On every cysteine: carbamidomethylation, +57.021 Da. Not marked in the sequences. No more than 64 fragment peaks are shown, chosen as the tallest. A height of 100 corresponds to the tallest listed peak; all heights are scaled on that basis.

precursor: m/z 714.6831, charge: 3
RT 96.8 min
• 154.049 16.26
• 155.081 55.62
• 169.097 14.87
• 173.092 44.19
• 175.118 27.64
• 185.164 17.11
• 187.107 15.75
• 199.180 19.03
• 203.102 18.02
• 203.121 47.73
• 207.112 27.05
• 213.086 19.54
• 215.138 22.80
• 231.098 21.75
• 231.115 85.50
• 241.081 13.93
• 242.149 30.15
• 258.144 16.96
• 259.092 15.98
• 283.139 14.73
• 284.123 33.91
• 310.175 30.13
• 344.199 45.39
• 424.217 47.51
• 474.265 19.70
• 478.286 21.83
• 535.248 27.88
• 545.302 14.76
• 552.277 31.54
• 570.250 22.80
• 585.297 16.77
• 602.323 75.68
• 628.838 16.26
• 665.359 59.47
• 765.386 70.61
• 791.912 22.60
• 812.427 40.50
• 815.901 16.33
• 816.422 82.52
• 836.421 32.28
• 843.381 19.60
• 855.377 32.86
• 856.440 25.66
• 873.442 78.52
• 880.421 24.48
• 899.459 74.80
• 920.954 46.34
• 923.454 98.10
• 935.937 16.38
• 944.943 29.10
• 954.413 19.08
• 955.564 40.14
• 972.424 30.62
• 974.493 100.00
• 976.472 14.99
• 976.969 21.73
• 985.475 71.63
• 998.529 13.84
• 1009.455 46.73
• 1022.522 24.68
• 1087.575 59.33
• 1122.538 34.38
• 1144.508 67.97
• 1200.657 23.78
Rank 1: ATEEELRAEDVSFLQNYK
P(correct): 99%
Modified residues: none
Monoisotopic mass: 2141.0277 Da
Error: -0.1 ppm
Cleavages seen: 11 of 17
Residues whose order the peaks leave open: A1-T2, L6-D10, Y17-K18
Peaks accounted for: 899.459: y7 | 985.475: y16^2 | 1144.508: b10 | 665.359: y5 | 155.081: b2-18 | 424.217: y3 | 920.954: y15^2 | 173.092: b2 | 812.427: y6 | 284.123: b3-18 | 552.277: y4 | 310.175: y2 | 535.248: y4-17 | 856.440: y14^2 | 791.912: y13^2 | 976.969: y16-17^2 | 976.472: y16-18^2 | 998.529: y8
Probably co-isolated: VGEPGQTGEPGLVSAYGAGLER, charge 3, m/z 715.36; its peaks: 175.118: y1 | 474.265: y4 | 545.302: y5 | 602.323: y6 | 765.386: y7 | 836.421: y8 | 855.377: b9 | 923.454: y9 | 1009.455: b11 | 1022.522: y10 | 1122.538: b12

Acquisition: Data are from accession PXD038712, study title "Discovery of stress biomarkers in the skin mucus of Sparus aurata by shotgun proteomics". The sample was taken from Sparus aurata. Conditions of this sample: material: skin mucus; treatment: hypoxia. The proteins were cleaved with trypsin. Instrument used: Q Exactive.